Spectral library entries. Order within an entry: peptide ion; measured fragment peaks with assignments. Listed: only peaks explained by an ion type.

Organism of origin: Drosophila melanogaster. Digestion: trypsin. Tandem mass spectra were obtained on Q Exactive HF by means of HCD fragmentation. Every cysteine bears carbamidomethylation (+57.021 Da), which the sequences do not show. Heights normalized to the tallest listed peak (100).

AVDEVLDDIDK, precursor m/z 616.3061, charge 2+
<pre>
86.097[100.00] L/I immonium
102.055[8.88] E immonium
129.103[18.16] y1-H2O
130.086[10.63] y1-NH3
143.118[69.78] a2
147.113[17.31] y1
171.113[22.30] b2
262.140[13.27] y2
286.140[8.69] b3
344.145[21.91] internal-VDE
375.223[8.71] y3
415.183[9.75] b4
443.214[6.73] internal-VDEV
490.251[9.86] y4
605.281[14.00] y5
718.365[23.23] y6
817.427[14.55] y7
946.473[8.35] y8
1061.503[26.44] y9
</pre>
Assignment confidence: 0.99

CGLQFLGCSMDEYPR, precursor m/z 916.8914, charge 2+
<pre>
136.076[25.98] Y immonium
175.119[25.24] y1
218.059[37.43] b2
272.172[13.39] y2
331.144[52.34] b3
435.234[8.53] y3
459.200[7.61] b4
564.276[33.37] y4
897.380[10.61] y7
1114.428[100.00] y9
1227.514[35.23] y10
1374.580[45.80] y11
</pre>
Assignment confidence: 0.99

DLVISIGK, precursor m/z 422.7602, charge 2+
<pre>
72.082[28.98] V immonium
84.082[7.69] K-NH3 immonium
86.097[52.00] L/I immonium
88.040[1.86] a1
129.102[8.96] y1-H2O
130.086[4.05] y1-NH3
147.113[7.82] y1
185.165[11.05] internal-LV-CO
186.123[4.04] y2-H2O
187.108[2.21] y2-NH3
201.123[100.00] a2
204.134[20.90] y2
213.159[5.10] internal-LV
229.118[30.88] b2
300.192[4.56] a3
317.218[10.74] y3
328.188[1.49] b3
404.249[20.19] y4
517.335[17.03] y5
616.407[12.99] y6
</pre>
Assignment confidence: 0.99

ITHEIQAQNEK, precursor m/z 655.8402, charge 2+
<pre>
101.071[4.19] Q immonium
102.056[6.66] E immonium
110.072[85.01] H immonium
129.103[26.39] y1-H2O
130.087[14.04] y1-NH3
147.113[31.15] y1
187.144[19.49] a2
200.104[4.22] internal-QA
215.139[6.91] b2
239.114[38.79] internal-TH
244.093[4.38] internal-NE
249.098[6.60] internal-HE-H2O
258.145[11.37] y2-H2O
267.109[39.09] internal-HE
276.156[11.87] y2
334.188[24.84] b3-H2O
352.198[27.39] b3
368.156[13.02] internal-THE
373.172[5.20] y3-NH3
390.196[22.12] y3
481.240[45.70] b4
501.231[5.87] y4-NH3
508.251[6.32] internal-HEIQ
518.255[12.63] y4
540.260[5.23] y9-NH3++
548.774[100.00] y9++
589.294[27.03] y5
594.326[6.21] b5
599.295[25.98] y10++
699.345[6.66] y6-H2O
700.325[13.05] y6-NH3
717.354[25.90] y6
722.392[6.23] b6
793.426[5.19] b7
830.440[60.30] y7
921.478[4.02] b8
942.458[14.61] y8-NH3
959.483[59.23] y8
1096.544[14.49] y9
</pre>
Assignment confidence: 0.99

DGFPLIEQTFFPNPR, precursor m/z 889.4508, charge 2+
<pre>
272.172[13.82] y2
320.125[14.31] b3
324.229[15.15] internal-PLI
483.267[67.33] y4
530.257[11.52] b5
630.338[47.51] y5
729.896[13.35] y12++
777.402[41.28] y6
878.448[34.40] y7
988.508[13.05] y8-H2O
1006.510[41.72] y8
1135.568[100.00] y9
1248.643[52.88] y10
1361.703[11.02] y11
1458.760[39.48] y12
</pre>
Assignment confidence: 0.99